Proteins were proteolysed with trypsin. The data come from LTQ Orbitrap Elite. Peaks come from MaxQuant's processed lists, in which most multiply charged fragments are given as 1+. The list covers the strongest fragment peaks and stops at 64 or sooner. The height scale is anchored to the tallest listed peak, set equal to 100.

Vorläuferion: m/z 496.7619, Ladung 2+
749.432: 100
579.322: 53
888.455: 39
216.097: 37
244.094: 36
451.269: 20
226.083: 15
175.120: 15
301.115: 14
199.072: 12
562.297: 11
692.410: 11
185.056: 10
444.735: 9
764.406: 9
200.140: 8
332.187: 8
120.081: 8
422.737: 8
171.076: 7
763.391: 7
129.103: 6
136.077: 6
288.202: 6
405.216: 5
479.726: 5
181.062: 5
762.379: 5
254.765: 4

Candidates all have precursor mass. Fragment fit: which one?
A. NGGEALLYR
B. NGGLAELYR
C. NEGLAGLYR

C, peptide NEGLAGLYR.

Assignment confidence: 98%
Annotated peaks: 175.120 y1, 451.269 y3, 579.322 y5, 692.410 y6, 749.432 y7, 244.094 b2, 301.115 b3, 562.297 y5-17, 226.083 b2-18, 216.097 a2, 405.216 internal AGLY, 136.077 imm Y